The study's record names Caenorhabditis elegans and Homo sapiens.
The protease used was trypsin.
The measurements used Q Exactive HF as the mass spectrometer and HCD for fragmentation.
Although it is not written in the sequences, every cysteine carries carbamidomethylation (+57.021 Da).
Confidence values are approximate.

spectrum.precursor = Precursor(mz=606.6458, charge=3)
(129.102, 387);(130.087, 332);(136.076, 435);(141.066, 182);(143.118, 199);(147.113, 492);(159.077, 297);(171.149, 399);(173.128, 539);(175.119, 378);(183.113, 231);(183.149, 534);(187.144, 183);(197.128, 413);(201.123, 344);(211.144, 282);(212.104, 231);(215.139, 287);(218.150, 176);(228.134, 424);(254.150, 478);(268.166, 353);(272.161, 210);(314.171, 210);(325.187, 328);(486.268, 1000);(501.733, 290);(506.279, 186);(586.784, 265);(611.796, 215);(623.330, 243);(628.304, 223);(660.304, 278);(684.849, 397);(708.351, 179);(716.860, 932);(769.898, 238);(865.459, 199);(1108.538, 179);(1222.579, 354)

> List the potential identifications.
{"ASINPLNNELEHPNQK": "99%"}

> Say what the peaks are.
147.113 is y1 | 486.268 is y4 | 623.330 is y5 | 865.459 is y7 | 1108.538 is y9 | 1222.579 is y10 | 611.796 is y10²⁺ | 716.860 is y12²⁺ | 159.077 is b2 | 272.161 is b3 | 129.102 is y1-H2O | 130.087 is y1-NH3 | 708.351 is y12-NH3²⁺ | 141.066 is b2-H2O | 254.150 is b3-H2O | 325.187 is internal-INP

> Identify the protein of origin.
Probable holocytochrome-c-type synthase (cchl-1, P53703, Caenorhabditis elegans), residues 64 to 79.

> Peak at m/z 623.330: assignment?
Assignment for m/z 623.330: y5, i.e. the last 5 residues (HPNQK), charge 1+.